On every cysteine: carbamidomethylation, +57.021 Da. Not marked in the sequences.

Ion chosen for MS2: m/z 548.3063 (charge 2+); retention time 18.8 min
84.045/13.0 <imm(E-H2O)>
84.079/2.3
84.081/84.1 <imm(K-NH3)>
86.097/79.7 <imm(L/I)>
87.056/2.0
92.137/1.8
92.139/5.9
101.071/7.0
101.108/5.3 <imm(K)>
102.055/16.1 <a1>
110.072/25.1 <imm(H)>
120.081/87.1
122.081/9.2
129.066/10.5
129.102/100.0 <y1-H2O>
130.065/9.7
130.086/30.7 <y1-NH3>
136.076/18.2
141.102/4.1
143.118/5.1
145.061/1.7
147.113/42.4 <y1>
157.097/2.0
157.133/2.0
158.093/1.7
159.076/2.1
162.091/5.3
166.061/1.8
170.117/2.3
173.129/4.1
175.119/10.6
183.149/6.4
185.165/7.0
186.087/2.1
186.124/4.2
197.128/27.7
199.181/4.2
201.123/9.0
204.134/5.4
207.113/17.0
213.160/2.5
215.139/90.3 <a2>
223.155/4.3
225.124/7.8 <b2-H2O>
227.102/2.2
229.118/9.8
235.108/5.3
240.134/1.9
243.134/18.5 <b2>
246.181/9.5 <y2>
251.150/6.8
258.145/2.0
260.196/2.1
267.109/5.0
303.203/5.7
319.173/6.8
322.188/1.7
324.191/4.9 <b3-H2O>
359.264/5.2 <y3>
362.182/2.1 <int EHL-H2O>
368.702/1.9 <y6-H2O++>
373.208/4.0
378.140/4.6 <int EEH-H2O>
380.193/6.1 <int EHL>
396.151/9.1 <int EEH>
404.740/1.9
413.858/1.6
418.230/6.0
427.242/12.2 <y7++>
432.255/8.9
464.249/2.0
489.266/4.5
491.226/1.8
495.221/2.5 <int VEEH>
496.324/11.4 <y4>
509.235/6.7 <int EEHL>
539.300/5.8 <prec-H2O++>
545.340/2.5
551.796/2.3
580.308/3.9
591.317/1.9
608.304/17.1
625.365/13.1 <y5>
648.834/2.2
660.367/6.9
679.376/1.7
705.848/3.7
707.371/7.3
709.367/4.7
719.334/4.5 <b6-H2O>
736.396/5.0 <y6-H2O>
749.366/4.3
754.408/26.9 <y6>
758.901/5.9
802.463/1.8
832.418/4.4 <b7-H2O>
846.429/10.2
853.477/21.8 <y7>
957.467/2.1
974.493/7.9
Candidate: EIVEEHLVK
Chance of being right: 99%
Formula: C49H82N12O16; Error: +0.8 ppm; Backbone bonds with an ion: 7 of 8; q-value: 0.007; Precursor neutral mass: 1094.598 Da; Order not fixed by the main ion series: E1-I2

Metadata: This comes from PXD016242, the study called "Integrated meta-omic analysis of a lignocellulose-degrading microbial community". Experimental condition: organism: SEM1b microbial consortium (Ruminiclostridium thermocellum, Coprothermobacter proteolyticus, Methanothermobacter thermautotrophicus and others); material: cells from culture; medium: spruce cellulose medium; time: 23 h. Protease for the digest: trypsin. Setup: Q Exactive, HCD.